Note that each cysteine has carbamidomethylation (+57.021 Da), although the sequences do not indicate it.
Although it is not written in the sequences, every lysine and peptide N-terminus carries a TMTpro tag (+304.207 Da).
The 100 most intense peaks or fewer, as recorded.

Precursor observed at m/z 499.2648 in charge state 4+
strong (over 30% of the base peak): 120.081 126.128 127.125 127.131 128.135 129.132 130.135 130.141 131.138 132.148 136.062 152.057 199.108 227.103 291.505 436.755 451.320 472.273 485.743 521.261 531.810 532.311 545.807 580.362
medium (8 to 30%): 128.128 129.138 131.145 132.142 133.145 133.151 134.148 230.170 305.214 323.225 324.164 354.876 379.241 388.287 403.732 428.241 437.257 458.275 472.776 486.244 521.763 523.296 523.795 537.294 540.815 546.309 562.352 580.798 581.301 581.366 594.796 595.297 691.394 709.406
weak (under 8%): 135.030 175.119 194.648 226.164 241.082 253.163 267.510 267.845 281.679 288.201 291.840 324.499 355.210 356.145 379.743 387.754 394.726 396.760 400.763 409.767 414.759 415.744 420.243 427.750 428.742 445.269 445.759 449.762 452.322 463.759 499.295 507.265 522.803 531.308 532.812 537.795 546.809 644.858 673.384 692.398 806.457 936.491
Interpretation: RRAS(+79.97)DAFPEEK (prob. 99%)
Mods: phosphorylation on S4
Molecular formula: C71[13C]14H139N20[15N]4O28P
Theoretical neutral mass: 1993.0279 Da
Error: +1.1 ppm
Cleavages seen: 6 of 10
Protein match: Breast cancer type 1 susceptibility protein homolog (Brca1, P48754)
Residues: 683-693
Taxon: Mus musculus
Precursor neutral mass: 1993.030 Da
Stretches of unproven order: R1-D5
Interpreted peaks:
- 120.081: imm F
- 126.128: reporter
- 127.125: reporter
- 127.131: reporter
- 128.128: reporter
- 128.135: reporter
- 129.132: reporter
- 129.138: reporter
- 130.135: reporter
- 130.141: reporter
- 131.138: reporter
- 131.145: reporter
- 132.142: reporter
- 132.148: reporter
- 133.145: reporter
- 133.151: reporter
- 134.148: reporter
- 199.108: int. PE-CO
- 226.164: y_1^2
- 227.103: int. PE
- 281.679: y_2-H2O^2
- 305.214: tag ion
- 324.164: b_5^3
- 324.499: b_5^3 M+1
- 356.145: int. PEE
- 379.241: b_4-H3PO4^2
- 379.743: b_4-H3PO4^2 M+1
- 394.726: y_4-H2O^2
- 403.732: y_4^2
- 436.755: b_5-H3PO4^2
- 437.257: b_5-H3PO4^2 M+1
- 451.320: y_1
- 452.322: y_1 M+1
- 472.273: b_6-H3PO4^2
- 472.776: b_6-H3PO4^2 M+1
- 485.743: b_5^2
- 486.244: b_5^2 M+1
- 521.261: b_6^2
- 521.763: b_6^2 M+1
- 545.807: b_7-H3PO4^2
- 546.309: b_7-H3PO4^2 M+1
- 546.809: b_7-H3PO4^2 M+2
- 562.352: y_2-H2O
- 580.362: y_2
- 581.366: y_2 M+1
- 594.796: b_7^2
- 595.297: b_7^2 M+1
- 691.394: y_3-H2O
- 692.398: y_3-H2O M+1
- 709.406: y_3
- 806.457: y_4
- 936.491: y_5-NH3

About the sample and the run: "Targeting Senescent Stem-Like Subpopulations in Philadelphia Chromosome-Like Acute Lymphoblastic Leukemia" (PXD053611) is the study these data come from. Sampled organism(s): Mus musculus. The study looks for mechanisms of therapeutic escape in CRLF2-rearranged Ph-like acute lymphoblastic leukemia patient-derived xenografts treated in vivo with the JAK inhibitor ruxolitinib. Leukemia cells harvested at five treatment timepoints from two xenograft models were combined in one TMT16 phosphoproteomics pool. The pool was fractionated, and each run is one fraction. Sample details: run type: fraction series; material: leukemia cells from xenograft; health: CRLF2-rearranged Ph-like B-cell acute lymphoblastic leukemia; treatment: ruxolitinib in vivo; extract: TiO2 phosphopeptide enrichment; mixed channels: ruxolitinib 0, 3, 7, 28, 56 days in two xenograft models; fraction: 2. Digestion enzyme: trypsin. The instrument was Q Exactive HF, and the fragmentation method was HCD.